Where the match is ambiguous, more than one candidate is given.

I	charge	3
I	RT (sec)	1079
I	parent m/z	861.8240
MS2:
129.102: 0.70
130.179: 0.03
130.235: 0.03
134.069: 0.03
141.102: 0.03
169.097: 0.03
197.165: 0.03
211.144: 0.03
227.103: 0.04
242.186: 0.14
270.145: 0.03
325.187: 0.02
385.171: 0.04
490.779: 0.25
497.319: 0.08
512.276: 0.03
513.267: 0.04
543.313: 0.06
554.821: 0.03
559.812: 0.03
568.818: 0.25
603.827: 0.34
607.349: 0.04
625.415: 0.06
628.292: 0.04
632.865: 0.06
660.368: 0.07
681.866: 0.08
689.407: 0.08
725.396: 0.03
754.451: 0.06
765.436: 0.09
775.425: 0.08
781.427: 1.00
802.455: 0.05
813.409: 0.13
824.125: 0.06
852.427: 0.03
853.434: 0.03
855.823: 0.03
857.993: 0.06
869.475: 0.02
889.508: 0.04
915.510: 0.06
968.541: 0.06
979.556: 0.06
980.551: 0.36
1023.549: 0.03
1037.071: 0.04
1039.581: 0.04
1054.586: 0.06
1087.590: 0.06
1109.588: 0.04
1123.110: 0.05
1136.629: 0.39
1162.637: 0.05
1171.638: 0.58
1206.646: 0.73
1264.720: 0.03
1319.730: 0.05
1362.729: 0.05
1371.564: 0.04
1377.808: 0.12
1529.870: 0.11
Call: LKPATDKDGKPLLPEPEEKPKPR (99%)
Formula: C116H195N31O35 | Precursor error: +2.7 ppm | Explained intensity: 69% | Cleavages seen: 16 of 22 | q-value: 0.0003 | Taxon: Homo sapiens | Order not shown by the fragments: G9-K10, P11-L12, P16-E17, P20-R23
Peak identities: 141.102 [PA-CO internal], 169.097 [PA internal], 211.144 [PL internal], 227.103 [PE internal], 242.186 [b2], 270.145 [PAT internal], 385.171 [PATD internal], 490.779 [y8^2], 497.319 [y4], 513.267 [PATDK internal], 603.827 [y10^2], 625.415 [y5], 628.292 [PATDKD internal], 632.865 [b12^2], 660.368 [y11^2], 689.407 [b13^2], 754.451 [b7], 765.436 [y13^2], 781.427 [y21^3], 802.455 [b15^2], 824.125 [y22^3], 855.823 [p-H2O^3], 857.993 [y15^2], 869.475 [b8], 915.510 [b17^2], 979.556 [y17^2], 980.551 [y8], 1037.071 [y18^2], 1054.586 [b10], 1087.590 [y19^2], 1109.588 [y9], 1123.110 [y20^2], 1162.637 [y21-H2O^2], 1171.638 [y21^2], 1206.646 [y10], 1264.720 [b12], 1319.730 [y11], 1377.808 [b13], 1529.870 [y13]

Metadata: The analysed material came from Homo sapiens. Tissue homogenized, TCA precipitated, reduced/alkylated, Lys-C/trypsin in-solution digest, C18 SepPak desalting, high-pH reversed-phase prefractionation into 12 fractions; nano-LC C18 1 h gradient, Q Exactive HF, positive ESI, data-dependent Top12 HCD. Sample details: material: right atrium biopsy; clinical group: mitral valve regurgitation; fraction: 10. Protease used: trypsin. Fragmentation was carried out by HCD.